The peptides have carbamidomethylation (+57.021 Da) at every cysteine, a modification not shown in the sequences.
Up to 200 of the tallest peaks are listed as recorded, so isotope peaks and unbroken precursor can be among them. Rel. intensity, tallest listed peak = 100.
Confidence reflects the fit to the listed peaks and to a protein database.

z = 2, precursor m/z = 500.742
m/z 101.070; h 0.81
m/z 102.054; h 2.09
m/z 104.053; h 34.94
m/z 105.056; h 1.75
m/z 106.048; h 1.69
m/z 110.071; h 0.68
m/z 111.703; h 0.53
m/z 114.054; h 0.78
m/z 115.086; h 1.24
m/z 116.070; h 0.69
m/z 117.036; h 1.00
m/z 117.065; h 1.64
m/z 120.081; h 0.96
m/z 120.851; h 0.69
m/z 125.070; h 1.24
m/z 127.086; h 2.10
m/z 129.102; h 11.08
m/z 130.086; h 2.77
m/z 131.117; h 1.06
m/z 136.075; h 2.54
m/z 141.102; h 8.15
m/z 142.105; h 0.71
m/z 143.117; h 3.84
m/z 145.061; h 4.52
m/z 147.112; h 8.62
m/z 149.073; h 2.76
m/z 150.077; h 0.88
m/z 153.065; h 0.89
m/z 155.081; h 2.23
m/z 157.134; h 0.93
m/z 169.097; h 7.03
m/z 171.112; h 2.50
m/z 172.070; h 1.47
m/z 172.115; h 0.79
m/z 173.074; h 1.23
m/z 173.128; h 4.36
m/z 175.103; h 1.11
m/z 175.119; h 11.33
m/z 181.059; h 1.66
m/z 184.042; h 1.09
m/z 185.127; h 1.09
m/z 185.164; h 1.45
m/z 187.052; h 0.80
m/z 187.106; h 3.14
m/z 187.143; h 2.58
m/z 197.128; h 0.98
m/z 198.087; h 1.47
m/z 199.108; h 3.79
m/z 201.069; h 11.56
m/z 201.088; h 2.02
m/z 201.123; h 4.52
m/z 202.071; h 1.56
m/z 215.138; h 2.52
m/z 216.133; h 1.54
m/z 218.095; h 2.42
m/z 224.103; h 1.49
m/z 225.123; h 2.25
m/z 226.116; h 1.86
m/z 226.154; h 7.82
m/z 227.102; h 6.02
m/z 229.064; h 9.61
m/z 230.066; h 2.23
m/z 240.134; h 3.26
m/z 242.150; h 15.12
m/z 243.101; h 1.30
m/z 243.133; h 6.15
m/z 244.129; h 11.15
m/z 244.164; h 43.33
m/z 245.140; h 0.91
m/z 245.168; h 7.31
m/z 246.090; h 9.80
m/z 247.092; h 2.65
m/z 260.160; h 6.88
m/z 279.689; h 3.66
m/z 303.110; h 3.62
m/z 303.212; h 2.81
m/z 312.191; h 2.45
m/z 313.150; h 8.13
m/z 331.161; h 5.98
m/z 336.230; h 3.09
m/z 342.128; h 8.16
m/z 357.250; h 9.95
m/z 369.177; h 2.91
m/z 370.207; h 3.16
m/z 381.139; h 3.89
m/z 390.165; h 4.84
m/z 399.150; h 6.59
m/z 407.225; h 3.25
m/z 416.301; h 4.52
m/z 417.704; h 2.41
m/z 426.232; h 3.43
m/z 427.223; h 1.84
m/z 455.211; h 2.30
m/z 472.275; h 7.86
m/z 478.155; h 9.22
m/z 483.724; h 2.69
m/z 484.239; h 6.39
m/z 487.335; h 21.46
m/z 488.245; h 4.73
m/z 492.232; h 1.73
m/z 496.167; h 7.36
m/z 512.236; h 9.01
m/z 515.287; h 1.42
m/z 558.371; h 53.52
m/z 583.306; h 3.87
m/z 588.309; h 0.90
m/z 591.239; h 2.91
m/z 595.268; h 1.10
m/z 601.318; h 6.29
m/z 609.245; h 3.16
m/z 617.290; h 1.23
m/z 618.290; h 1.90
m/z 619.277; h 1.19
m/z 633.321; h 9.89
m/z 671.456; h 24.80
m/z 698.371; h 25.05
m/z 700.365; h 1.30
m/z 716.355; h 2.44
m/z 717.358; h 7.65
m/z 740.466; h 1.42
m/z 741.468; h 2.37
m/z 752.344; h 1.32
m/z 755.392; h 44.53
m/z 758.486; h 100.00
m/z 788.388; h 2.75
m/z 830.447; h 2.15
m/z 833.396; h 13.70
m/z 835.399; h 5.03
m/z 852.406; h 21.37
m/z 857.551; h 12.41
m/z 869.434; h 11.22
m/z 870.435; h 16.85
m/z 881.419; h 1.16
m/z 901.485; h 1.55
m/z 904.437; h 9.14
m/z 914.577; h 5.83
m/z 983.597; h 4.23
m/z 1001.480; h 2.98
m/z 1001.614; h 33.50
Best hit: MNGPEDLPK, 0.99
PTMs: none; Monoisotopic mass: 999.4695 Da; Explained intensity: 33%; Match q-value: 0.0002; Precursor neutral mass: 999.469 Da
Assignments:
imm. E	102.05
imm. M	104.05
imm. M iso1	105.06
y1-H2O	129.10
y1-NH3	130.09
y1	147.11
a2	218.10
y2-H2O	226.15
b2-NH3	229.06
b2-NH3 iso1	230.07
y2	244.16
y2 iso1	245.17
b2	246.09
b2 iso1	247.09
b3	303.11
internal PED	342.13
y3	357.25
internal GPED	399.15
internal PEDL	455.21
y4	472.28
p-NH3 2+	492.23
y5-H2O	583.31
y5	601.32
y6	698.37
y7	755.39
y8-NH3	852.41
y8	869.43

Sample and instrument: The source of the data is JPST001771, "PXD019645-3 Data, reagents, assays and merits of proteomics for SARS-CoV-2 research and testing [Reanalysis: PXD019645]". Recorded for this sample: material: cells. The protease here was trypsin. Run on Orbitrap Fusion Lumos.